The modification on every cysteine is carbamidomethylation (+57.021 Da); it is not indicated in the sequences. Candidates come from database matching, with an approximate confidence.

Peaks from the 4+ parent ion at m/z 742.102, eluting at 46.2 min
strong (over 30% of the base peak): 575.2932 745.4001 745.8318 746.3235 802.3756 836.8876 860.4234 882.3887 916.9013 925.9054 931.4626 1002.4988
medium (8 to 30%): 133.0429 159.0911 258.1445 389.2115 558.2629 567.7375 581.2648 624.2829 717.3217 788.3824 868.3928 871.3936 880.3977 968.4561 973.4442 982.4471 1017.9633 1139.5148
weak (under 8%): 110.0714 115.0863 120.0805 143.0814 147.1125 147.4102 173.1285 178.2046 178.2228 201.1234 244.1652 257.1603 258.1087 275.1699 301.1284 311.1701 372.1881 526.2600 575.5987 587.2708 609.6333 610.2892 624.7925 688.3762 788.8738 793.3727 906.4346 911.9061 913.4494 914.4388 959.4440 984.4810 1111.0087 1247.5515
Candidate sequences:
* GGSQEHGLCAHLWGLCSLAADGIWNQK, 0.99
Modifications: only the fixed ones; Molecular formula: C128H193N39O39S2; Theoretical neutral mass: 2964.3759 Da; Intensity explained: 82%; Cleavages seen: 16 of 26; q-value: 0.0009; Residues the ladder does not order: G1-H11
Peak identities:
* 110.0714 = Imm-H
* 115.0863 = int(AA-CO)
* 133.0429 = Imm-C(cam)
* 143.0814 = int(AA)
* 147.1125 = y(1)
* 159.0911 = Imm-W
* 173.1285 = int(SL-CO)
* 201.1234 = int(SL)
* 257.1603 = y(2)-H2O
* 258.1087 = int(QE)
* 258.1445 = y(2)-NH3
* 275.1699 = y(2)
* 301.1284 = int(WN)
* 372.1881 = y(3)-NH3
* 389.2115 = y(3)
* 558.2629 = y(4)-NH3
* 567.7375 = b(11)++
* 575.2932 = y(4)
* 624.2829 = b(12)++
* 624.7925 = b(12)++ isotope
* 688.3762 = y(5)
* 717.3217 = b(13)++
* 745.4001 = y(6)
* 745.8318 = b(14)++
* 746.3235 = b(14)++ isotope
* 793.3727 = b(15)-H2O++
* 802.3756 = b(15)++
* 860.4234 = y(7)
* 882.3887 = b(16)++
* 913.4494 = y(8)-H2O
* 914.4388 = y(8)-NH3
* 916.9013 = b(17)-H2O++
* 925.9054 = b(17)++
* 931.4626 = y(8)
* 973.4442 = b(18)-H2O++
* 982.4471 = b(18)++
* 984.4810 = y(9)-H2O
* 1002.4988 = y(9)
* 1017.9633 = b(19)++
* 1111.0087 = b(21)++
* 1139.5148 = b(22)++
* 1247.5515 = b(12)

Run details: Recorded with HCD fragmentation (instrument: Orbitrap Fusion ETD). No biological sample was used; the peptides were synthesised.